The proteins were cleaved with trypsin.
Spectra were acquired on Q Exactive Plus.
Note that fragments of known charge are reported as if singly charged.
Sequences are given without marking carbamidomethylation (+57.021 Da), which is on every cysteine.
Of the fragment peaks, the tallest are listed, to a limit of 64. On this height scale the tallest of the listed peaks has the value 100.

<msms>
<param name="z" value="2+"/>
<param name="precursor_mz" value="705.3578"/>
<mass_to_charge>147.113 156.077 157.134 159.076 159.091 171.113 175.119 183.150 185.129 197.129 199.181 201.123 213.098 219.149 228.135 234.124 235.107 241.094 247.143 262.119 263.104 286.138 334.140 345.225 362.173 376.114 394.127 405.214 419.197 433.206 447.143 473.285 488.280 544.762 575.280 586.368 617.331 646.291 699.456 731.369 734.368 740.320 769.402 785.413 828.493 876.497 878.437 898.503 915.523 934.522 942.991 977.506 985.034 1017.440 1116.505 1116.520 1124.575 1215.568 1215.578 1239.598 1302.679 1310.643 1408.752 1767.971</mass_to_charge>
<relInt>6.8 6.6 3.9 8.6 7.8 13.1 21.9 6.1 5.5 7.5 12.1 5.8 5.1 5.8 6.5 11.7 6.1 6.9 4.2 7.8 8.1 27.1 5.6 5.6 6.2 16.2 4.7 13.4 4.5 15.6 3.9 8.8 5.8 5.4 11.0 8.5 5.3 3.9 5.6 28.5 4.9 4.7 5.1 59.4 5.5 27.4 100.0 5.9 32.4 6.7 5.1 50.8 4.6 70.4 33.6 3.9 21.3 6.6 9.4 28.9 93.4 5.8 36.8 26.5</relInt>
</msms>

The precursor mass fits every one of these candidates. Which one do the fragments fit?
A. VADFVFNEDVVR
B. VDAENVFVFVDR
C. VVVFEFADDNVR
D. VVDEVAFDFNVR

VADFVFNEDVVR, candidate A. b and y ions that find a matching peak: 12 for A, 4 for B, 2 for C and 2 for D.

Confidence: secure
Fragment ions: 171.11 [b2]; 175.12 [y1]; 286.14 [b3]; 334.14 [int. ADF]; 362.17 [int. DFV]; 405.21 [a4]; 433.21 [b4]; 488.28 [y4]; 617.33 [y5]; 731.37 [y6]; 878.44 [y7]; 977.51 [y8]; 1124.58 [y9]; 1239.60 [y10]; 1310.64 [y11]